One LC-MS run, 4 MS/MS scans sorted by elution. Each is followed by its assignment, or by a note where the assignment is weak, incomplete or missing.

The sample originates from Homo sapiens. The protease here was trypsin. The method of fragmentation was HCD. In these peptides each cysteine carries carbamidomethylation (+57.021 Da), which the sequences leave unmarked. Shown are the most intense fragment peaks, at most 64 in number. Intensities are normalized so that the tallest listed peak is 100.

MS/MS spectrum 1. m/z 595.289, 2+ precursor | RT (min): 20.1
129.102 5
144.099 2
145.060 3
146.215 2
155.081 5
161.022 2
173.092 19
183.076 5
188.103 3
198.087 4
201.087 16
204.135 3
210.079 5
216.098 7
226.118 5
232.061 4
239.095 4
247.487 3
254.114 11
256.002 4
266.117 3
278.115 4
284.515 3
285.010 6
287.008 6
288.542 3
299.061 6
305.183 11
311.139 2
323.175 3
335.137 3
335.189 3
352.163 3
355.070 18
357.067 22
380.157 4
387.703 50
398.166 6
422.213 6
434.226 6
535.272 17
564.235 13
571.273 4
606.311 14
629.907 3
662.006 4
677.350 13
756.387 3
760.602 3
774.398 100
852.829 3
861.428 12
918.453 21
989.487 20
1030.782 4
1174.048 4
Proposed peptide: EAAGSPAATETGK (prob. 99%)
Observed mass: 1188.563 Da
Labelled peaks:
y2+ 204.135
y3+ 305.183
y4+ 434.226
y5+ 535.272
y6+ 606.311
y7+ 677.350
y8+ 774.398
y8++ 387.703
y9+ 861.428
y10+ 918.453
y11+ 989.487
b2+ 201.087
y1-H2O+ 129.102
y8-H2O+ 756.387
y9-H2O++ 422.213
b2-H2O+ 183.076
b3-H2O+ 254.114
b4-H2O+ 311.139
b5-H2O+ 398.166
a2+ 173.092
int(GS) 145.060
int(AGS-H2O) 198.087
int(AGS) 216.098
int(PAATET) 571.273

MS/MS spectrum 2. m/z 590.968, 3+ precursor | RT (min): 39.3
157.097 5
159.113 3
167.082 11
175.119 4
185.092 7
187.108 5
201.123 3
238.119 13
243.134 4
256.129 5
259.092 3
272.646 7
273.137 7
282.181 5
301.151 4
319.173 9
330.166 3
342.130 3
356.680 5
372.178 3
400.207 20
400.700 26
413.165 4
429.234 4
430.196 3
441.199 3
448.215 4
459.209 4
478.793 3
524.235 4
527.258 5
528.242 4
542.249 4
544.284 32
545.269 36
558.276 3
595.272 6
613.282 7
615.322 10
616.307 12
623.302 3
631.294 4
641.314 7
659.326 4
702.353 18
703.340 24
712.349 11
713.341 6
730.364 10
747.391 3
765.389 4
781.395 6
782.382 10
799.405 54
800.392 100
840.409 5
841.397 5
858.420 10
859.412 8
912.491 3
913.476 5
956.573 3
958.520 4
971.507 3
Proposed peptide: VSLEETAQLPSAPQ[Deamidated]GSR (prob. 99%)
Observed mass: 1769.882 Da
Labelled peaks:
y1+ 175.119
y3+ 319.173
y4+ 448.215
y5+ 545.269
y5++ 273.137
y6+ 616.307
y7+ 703.340
y8+ 800.392
y8++ 400.700
y9+ 913.476
b2+ 187.108
b4+ 429.234
b5+ 558.276
b6+ 659.326
b7+ 730.364
b8+ 858.420
b9+ 971.507
y5-H2O+ 527.258
y5-NH3+ 528.242
y8-H2O+ 782.382
b3-H2O+ 282.181
b6-H2O+ 641.314
b7-H2O+ 712.349
b8-H2O+ 840.409
b8-NH3+ 841.397
a2+ 159.113
int(PS-CO) 157.097
int(PS-H2O) 167.082
int(PS) 185.092
int(SL) 201.123
int(PSA-H2O) 238.119
int(LE) 243.134
int(PSA) 256.129
int(EE) 259.092
int(TAQ) 301.151
int(SLE) 330.166
int(LEE) 372.178
int(ETAQ) 430.196
int(SLEE) 459.209

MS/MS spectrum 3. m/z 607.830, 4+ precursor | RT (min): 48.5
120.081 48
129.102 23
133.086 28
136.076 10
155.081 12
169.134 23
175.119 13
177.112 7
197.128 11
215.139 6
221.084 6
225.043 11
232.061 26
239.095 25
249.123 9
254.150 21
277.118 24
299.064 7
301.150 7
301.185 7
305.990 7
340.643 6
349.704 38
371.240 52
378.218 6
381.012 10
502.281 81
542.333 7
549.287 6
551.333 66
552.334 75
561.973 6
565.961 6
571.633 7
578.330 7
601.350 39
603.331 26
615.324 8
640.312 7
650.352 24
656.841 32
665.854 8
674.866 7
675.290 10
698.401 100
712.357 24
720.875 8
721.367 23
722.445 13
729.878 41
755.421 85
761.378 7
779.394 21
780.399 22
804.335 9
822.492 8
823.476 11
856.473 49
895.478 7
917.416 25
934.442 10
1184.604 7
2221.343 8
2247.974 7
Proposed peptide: KGDSSAEELKLATQLTGPVMPVR via the M+1 peak (prob. 90%)
Observed mass: 2427.291 Da (M+1 peak)
Labelled peaks:
y1+ 175.119
y3+ 371.240
y4+ 502.281
y5+ 601.350
y6+ 698.401
y6++ 349.704
y7+ 755.421
y7++ 378.218
y8+ 856.473
b3+ 301.150
b7+ 675.290
b8+ 804.335
b9+ 917.416
b12++ 615.324
b13++ 665.854
b14++ 729.878
b13-H2O++ 656.841
b14-H2O++ 720.875
b14-NH3++ 721.367
int(GP) 155.081
int(PV-CO) 169.134
int(PV) 197.128
int(LT) 215.139
int(GPV) 254.150

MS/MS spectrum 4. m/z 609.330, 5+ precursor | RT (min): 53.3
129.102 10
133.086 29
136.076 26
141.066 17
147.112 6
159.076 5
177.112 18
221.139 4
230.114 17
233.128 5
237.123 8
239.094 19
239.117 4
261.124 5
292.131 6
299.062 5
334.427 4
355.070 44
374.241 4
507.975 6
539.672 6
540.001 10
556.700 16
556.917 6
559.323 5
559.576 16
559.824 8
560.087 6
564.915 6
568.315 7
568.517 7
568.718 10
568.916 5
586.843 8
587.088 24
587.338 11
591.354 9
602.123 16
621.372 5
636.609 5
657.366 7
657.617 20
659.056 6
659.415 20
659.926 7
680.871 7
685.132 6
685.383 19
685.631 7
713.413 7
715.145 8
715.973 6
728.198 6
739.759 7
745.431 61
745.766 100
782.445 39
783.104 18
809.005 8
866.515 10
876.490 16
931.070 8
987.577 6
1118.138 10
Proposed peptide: ADTQTYQPYNKDWIKEKIYVLLRR via the M+1 peak (prob. 65%); alternatively ADTQTYQPYN[Deamidated]KDWIKEKIYVLLRR (prob. 20%)
Either deamidation, or the instrument picked a heavier isotope.
Observed mass: 3041.614 Da (M+1 peak)
Labelled peaks (top candidate):
y10++ 659.415
y11++ 715.973
y12++ 809.005
y12+++ 539.672
y13++ 866.515
y15++ 987.577
y17+++ 745.431
a2+ 159.076
immonium Y 136.076
y12+++ isotope 540.001
y17+++ isotope 745.766